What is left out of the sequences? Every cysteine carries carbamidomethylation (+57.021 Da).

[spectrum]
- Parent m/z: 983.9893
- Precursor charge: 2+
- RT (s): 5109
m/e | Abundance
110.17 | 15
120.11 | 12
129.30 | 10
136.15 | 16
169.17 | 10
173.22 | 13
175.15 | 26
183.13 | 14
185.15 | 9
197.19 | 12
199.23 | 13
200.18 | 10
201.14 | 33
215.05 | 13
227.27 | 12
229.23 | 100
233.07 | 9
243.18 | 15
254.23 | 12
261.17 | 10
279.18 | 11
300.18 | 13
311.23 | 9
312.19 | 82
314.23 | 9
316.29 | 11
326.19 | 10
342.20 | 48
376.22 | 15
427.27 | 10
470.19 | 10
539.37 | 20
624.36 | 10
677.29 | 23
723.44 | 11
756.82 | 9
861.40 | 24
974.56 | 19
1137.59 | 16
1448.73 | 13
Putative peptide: VEILPM[Oxidation]MYLALSYDHR
Reliability: more likely than not, 65%
Alternative assignments: VEILPMM[Oxidation]YLALSYDHR (less likely, 35%)
Ion assignments (best match): 110.17 = imm. H, 136.15 = imm. Y, 175.15 = y1, 201.14 = a2, 229.23 = b2, 312.19 = y2, 314.23 = a3, 342.20 = b3, 427.27 = y3 or a4, 677.29 = y5, 756.82 = y12++, 861.40 = y7, 974.56 = y8, 1137.59 = y9

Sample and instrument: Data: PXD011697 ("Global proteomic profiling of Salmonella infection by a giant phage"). Conditions of this sample: organism: Salmonella enterica serovar Typhimurium; material: cells; medium: M9CA medium with glucose. Cleavage enzyme: trypsin. What were the spectra measured on? Orbitrap Fusion Lumos. Fragment masses are of low resolution, good to about 0.5 m/z.